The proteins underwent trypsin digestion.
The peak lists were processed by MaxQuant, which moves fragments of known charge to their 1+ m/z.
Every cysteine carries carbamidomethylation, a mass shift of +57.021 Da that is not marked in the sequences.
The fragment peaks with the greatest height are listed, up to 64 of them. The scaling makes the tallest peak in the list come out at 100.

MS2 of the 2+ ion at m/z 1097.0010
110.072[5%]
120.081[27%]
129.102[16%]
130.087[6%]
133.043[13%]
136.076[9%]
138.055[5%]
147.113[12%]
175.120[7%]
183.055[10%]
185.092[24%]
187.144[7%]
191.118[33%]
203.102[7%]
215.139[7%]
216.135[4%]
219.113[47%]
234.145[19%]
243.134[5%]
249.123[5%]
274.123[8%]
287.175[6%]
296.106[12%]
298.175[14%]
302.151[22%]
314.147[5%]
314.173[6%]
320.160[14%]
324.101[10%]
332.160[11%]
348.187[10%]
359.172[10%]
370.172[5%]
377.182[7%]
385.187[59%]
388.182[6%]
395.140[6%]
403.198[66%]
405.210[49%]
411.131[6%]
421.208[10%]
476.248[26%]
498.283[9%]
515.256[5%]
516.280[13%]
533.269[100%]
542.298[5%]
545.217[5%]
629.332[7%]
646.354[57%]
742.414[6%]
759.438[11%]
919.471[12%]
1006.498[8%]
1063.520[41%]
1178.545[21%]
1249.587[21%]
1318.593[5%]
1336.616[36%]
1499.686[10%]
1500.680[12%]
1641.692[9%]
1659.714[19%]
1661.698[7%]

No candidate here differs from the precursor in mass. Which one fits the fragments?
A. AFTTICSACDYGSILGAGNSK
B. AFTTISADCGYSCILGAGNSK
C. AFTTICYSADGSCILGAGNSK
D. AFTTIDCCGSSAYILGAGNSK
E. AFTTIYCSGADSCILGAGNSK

AFTTICYSADGSCILGAGNSK, labeled C. Matched b and y fragment ions: 13 for A, 14 for B, 19 for C, 12 for D and 16 for E.

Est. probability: 99%
Ions assigned:
- y_1, 147.113
- y_2, 234.145
- y_3, 348.187
- y_4, 405.210
- y_5, 476.248
- y_6, 533.269
- y_7, 646.354
- y_8, 759.438
- y_9, 919.471
- y_10, 1006.498
- y_11, 1063.520
- y_12, 1178.545
- y_13, 1249.587
- y_14, 1336.616
- y_15, 1499.686
- y_16, 1659.714
- b_2, 219.113
- b_3, 320.160
- b_4, 421.208
- y_1-H2O, 129.102
- y_1-NH3, 130.087
- y_2-H2O, 216.135
- y_4-NH3, 388.182
- y_6-H2O, 515.256
- y_7-NH3, 629.332
- y_8-NH3, 742.414
- y_16-H2O, 1641.692
- b_3-H2O, 302.151
- b_4-H2O, 403.198
- b_5-H2O, 516.280
- a_2, 191.118
- internal-TT-H2O, 185.092
- internal-TI-CO, 187.144
- internal-TT, 203.102
- internal-TI, 215.139
- internal-FT, 249.123
- internal-IC, 274.123
- internal-CY-CO, 296.106
- internal-CY, 324.101
- internal-CYS, 411.131
- imm F, 120.081
- imm C(cam), 133.043
- imm Y, 136.076
- y_15 isotope, 1500.680